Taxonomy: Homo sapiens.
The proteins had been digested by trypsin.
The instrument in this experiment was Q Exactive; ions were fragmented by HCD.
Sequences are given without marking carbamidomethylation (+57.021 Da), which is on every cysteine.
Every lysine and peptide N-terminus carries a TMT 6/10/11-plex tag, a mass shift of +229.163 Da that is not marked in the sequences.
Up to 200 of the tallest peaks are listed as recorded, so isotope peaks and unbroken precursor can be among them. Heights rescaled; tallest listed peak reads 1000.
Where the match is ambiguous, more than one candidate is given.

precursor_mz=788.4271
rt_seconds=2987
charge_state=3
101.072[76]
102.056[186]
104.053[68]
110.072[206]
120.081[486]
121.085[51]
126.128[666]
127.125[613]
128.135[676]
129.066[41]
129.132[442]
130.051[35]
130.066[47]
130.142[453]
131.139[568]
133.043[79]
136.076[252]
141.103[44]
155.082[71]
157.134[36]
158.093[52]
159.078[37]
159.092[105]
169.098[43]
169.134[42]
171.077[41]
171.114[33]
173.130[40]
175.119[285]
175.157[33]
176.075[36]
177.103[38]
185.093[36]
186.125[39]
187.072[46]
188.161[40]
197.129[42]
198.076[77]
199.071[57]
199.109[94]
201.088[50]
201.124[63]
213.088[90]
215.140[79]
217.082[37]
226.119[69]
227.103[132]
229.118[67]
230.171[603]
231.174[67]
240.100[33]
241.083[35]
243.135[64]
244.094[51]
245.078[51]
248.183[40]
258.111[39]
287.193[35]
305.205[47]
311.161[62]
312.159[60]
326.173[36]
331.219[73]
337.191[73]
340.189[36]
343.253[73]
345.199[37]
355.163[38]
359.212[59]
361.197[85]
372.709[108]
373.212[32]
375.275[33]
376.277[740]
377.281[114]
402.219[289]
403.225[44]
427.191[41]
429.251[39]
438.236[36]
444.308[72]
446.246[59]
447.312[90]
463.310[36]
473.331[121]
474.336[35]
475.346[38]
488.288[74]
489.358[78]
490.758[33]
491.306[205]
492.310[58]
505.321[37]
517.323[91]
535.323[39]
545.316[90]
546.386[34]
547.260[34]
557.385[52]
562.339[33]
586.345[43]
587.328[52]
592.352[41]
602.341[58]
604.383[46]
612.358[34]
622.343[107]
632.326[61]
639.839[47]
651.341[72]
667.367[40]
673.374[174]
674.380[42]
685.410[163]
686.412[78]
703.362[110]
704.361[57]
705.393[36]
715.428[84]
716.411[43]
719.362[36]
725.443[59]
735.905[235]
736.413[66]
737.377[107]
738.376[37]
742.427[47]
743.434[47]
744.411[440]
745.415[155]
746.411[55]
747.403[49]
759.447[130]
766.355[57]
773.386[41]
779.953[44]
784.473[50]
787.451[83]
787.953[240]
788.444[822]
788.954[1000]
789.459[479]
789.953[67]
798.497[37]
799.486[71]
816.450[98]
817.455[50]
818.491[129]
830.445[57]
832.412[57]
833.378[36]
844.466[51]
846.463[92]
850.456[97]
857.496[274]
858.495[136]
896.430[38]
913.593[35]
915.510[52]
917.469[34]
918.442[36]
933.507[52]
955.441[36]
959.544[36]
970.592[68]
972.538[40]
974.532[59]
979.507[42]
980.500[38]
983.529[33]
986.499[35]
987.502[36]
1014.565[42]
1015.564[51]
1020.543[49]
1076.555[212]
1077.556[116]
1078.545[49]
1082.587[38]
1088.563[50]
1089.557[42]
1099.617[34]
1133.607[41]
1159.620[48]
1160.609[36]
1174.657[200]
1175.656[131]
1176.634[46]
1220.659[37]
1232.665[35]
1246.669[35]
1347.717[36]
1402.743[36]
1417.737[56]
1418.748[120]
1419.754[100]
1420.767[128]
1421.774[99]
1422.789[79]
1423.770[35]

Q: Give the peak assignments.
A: 376.277 (y1+ +K), 491.306 (y2+ +D), 622.343 (y3+ +M), 737.377 (y4+ +D), 850.456 (y5+ +L), 979.507 (y6+ +E), 1076.555 (y7+ +P), 446.246 (b2+ +SE), 545.316 (b3+ +V), 673.374 (b4+ +Q), 744.411 (b5+ +A), 857.496 (b6+ +I), 1099.617 (b8+ +IE), 719.362 (y4-H2O+), 1082.587 (b8-NH3+), 517.323 (a3+), 340.189 (int(PEL)), 101.072 (immonium Q), 102.056 (immonium E), 104.053 (immonium M), 230.171 (whole tag), 126.128 (reporter ion), 127.125 (reporter ion), 128.135 (reporter ion), 129.132 (reporter ion), 130.142 (reporter ion), 131.139 (reporter ion), 231.174 (whole tag isotope), 377.281 (y1+ isotope), 492.310 (y2+ isotope), 674.380 (b4+ isotope), 738.376 (y4+ isotope), 745.415 (b5+ isotope), 858.495 (b6+ isotope), 1077.556 (y7+ isotope)

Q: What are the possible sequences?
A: SEVQAIIESTPELDMDK
Estimated probability: 0.90

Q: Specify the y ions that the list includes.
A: y1, y2, y3, y4, y5, y6 and y7.

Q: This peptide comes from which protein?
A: C-Jun-amino-terminal kinase-interacting protein 4 (SPAG9, O60271), residues 339 to 355.